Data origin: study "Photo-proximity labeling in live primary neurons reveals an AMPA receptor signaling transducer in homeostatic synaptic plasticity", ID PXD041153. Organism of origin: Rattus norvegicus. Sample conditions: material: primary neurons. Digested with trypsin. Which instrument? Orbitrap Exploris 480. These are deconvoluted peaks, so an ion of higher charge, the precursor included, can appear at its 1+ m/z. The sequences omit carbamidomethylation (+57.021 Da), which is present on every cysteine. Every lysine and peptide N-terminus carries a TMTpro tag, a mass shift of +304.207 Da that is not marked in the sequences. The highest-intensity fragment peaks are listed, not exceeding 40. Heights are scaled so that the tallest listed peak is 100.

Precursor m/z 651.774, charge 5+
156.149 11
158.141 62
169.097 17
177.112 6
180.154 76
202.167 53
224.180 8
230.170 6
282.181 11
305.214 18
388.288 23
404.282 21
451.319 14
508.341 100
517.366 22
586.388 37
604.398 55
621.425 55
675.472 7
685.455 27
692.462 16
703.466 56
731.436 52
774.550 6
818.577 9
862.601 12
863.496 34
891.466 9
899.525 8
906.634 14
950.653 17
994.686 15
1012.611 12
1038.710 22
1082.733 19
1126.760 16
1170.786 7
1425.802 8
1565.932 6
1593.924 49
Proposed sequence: VLSVCPSNKPAIVEAGGM[Oxidation]QALGK
Confidence: 90%
Modifications: oxidation on M18 | Bond coverage: 10 of 22 | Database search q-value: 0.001 | Organism: Rattus norvegicus | Observed mass: 3253.834 Da
Peak labels: y2 (508.341), b4 (703.466), b3 (604.398), y3 (621.425), internal-PSNK (731.436), b9 (1593.924), b3-H2O (586.388), b5 (863.496), b4-H2O (685.455), b2 (517.366), b1 (404.282), tag ion (305.214), internal-PA (169.097), y4 (692.462), y1 (451.319), internal-PAI (282.181), internal-PSNKPA (899.525), a4 (675.472), a9 (1565.932)